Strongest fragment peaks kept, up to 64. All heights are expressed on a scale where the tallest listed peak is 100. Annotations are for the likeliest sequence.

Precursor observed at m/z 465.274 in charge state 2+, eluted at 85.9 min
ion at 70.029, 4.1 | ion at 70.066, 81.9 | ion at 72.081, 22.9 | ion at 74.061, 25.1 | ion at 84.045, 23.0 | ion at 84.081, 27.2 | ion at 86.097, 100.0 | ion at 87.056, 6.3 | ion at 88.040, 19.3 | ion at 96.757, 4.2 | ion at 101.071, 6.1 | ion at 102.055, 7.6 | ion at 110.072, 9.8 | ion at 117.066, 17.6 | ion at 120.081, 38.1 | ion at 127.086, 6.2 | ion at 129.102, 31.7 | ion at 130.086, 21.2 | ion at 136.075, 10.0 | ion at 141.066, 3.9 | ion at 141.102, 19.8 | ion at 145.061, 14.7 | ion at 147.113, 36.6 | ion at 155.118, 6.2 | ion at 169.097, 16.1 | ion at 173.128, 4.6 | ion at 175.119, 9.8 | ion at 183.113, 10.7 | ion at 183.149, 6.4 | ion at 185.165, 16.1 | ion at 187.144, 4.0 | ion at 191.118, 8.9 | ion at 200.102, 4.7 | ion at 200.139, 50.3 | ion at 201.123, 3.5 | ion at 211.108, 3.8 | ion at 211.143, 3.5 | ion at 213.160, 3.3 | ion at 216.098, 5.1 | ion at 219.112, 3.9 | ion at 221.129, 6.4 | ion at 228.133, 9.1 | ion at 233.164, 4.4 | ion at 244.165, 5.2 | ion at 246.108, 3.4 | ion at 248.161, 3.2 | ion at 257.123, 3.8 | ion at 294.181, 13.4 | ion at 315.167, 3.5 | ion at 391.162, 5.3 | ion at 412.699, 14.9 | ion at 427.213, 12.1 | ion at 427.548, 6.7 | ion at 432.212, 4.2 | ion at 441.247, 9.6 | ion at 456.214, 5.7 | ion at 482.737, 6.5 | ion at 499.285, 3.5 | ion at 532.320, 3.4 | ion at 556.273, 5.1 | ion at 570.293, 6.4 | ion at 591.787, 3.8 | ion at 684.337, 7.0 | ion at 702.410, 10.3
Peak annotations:
72.081	Imm-V
84.045	Imm-Q-NH3
84.081	Imm-K-NH3
86.097	Imm-L/I
87.056	a1
101.071	Imm-Q
129.102	y1-H2O
130.086	y1-NH3
147.113	y1
200.139	a2
211.108	b2-NH3
228.133	b2
315.167	b3
499.285	y4-NH3
702.410	y6
Likeliest peptide: NLSVQQLK
Match probability: 0.85
Runners-up: none
Modifications: none
Chemical formula: C40H72N12O13
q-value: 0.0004
Precursor neutral mass: 928.533 Da
Order taken from the database: N1-L2, V4-L7
Apparently also in the isolation window: SGTNEFFK [z=2] - b2 145.061, b3 246.108, y2 294.181, y3 441.247, y4 570.293, y5 684.337

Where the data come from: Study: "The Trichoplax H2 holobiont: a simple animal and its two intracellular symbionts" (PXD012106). The sample is from Trichoplax sp. H2. Conditions of this sample: material: whole animals. Enzyme used for proteolysis: trypsin. Spectra were acquired by HCD fragmentation; the instrument was Q Exactive.